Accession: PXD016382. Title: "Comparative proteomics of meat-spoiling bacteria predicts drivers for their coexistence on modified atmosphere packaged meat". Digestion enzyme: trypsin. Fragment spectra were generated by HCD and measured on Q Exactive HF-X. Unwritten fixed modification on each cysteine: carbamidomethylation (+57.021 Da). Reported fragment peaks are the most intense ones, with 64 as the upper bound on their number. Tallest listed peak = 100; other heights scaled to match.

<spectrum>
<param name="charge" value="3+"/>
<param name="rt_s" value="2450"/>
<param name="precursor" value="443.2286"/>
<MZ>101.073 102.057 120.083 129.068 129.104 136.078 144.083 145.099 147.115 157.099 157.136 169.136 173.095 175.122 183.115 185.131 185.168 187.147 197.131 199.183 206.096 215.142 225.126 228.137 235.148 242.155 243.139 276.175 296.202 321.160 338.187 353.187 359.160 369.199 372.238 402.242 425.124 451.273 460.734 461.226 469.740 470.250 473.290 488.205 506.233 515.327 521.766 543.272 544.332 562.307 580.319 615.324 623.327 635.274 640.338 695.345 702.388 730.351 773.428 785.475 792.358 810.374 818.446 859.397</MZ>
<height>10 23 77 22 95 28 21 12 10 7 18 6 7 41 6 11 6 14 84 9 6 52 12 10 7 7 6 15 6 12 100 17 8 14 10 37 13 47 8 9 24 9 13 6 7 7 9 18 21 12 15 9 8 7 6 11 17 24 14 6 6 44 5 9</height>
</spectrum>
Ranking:
* EIFKDDEIYR: 0.99
Elemental formula: C60H90N14O20 | Theoretical neutral mass: 1326.6456 Da | Precursor mass error: +13.8 ppm | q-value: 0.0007 | Source protein: Iron-sulfur oxidase component (lutA, A0A1D2K8Z4) | Residues: 88-97 | Taxon: Brochothrix thermosphacta | Residues the ladder does not order: E1-I2
Fragment matches: 102.057 a1 | 120.083 immonium F | 136.078 immonium Y | 175.122 y1 | 215.142 a2 | 225.126 b2-H2O | 243.139 b2 | 276.175 internal FK | 321.160 y2-NH3 | 338.187 y2 | 359.160 internal KDD | 451.273 y3 | 460.734 y7-H2O 2+ | 461.226 y7-NH3 2+ | 469.740 y7 2+ | 488.205 internal KDDE | 506.233 internal FKDD | 543.272 y8 2+ | 562.307 y4-H2O | 580.319 y4 | 615.324 b5-H2O | 695.345 y5 | 730.351 b6-H2O | 792.358 y6-H2O | 810.374 y6 | 859.397 b7-H2O